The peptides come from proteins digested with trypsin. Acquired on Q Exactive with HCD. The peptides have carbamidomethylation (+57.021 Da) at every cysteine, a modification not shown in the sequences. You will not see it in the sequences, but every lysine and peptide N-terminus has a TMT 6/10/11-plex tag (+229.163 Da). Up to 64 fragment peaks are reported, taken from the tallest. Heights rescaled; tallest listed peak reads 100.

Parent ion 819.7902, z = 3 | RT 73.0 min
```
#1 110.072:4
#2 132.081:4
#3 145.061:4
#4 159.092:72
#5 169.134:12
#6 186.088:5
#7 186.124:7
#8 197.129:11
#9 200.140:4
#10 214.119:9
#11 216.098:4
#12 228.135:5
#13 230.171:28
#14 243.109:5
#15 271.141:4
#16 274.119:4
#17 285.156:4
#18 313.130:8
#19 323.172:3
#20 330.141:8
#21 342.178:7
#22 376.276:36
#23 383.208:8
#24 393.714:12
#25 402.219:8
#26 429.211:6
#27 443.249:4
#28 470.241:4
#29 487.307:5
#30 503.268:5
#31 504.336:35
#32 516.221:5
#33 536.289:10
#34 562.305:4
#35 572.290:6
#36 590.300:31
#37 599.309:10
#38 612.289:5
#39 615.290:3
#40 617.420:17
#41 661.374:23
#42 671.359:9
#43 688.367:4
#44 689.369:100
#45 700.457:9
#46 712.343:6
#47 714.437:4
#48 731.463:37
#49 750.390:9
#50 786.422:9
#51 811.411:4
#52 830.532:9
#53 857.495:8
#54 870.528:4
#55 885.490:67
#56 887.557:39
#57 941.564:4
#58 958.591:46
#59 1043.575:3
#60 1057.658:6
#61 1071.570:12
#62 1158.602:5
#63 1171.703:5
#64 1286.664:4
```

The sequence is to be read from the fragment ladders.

Precursor m/z 819.7902 at 3+ works out to 2456.349 Da neutral mass.

y ions: C-terminus first, starting mass water plus a proton (19.018):
y1 376.276: +357.258 = K(+229.16)
y2 504.336: +128.060 = Q
y3 617.420: +113.084 = L/I
y4 731.463: +114.043 = N
y5 830.532: +99.069 = V
y6 887.557: +57.025 = G
y7 958.591: +71.034 = A
y8 1057.658: +99.067 = V
y9 1171.703: +114.045 = N
Intact peptide (MH+) less the final y ion: 1285.65 = residues not identified by this step

b ladder (N-terminus first), start = proton (1.007):
b2 402.219: +401.212 = a gap that could be D + G, after taking off the terminal +229.16
b3 503.268: +101.049 = T
b4 590.300: +87.032 = S
b5 689.369: +99.069 = V
b6 786.422: +97.053 = P
b7 885.490: +99.068 = V
b8 1071.570: +186.080 = W
b9 1158.602: +87.032 = S
b(n) 1286.664: +128.062 = a gap that could be Q, or A + G

The steps fix [gap 401.212]TSVPVWS[gap 128.062]NVAGVNLQK, where a mass stands for residues that they leave open. Read L as L or I.

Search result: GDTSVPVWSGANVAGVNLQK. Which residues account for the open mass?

401.212 Da is (+229.16)-GD, whose residues add up to 401.211.
128.062 Da is GA, whose residues add up to 128.059.
The whole peptide comes to 2456.343 Da, against 2456.349 measured.

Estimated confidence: 99%
Marked peaks: 145.06 (int. SG); 159.09 (imm W); 169.13 (int. VP-CO); 186.09 (int. AN); 186.12 (int. NV-CO); 197.13 (int. VP); 200.14 (int. NL-CO); 214.12 (int. NV); 216.10 (int. SGA); 228.14 (int. NL); 230.17 (cleaved tag); 243.11 (int. GAN); 271.14 (int. GVN); 274.12 (int. WS); 285.16 (int. ANV); 330.14 (int. SGAN); 342.18 (int. GANV); 376.28 (y1+); 383.21 (int. PVW); 402.22 (b2+); 470.24 (int. PVWS); 487.31 (y2-NH3+); 503.27 (b3+); 504.34 (y2+); 562.31 (a4+); 572.29 (b4-H2O+); 590.30 (b4+); 617.42 (y3+); 661.37 (a5+); 671.36 (b5-H2O+); 689.37 (b5+); 714.44 (y4-NH3+); 731.46 (y4+); 786.42 (b6+); 830.53 (y5+); 857.50 (a7+); 870.53 (y6-NH3+); 885.49 (b7+); 887.56 (y6+); 941.56 (y7-NH3+); 958.59 (y7+); 1043.58 (a8+); 1057.66 (y8+); 1071.57 (b8+); 1158.60 (b9+); 1171.70 (y9+); 1286.66 (b11+)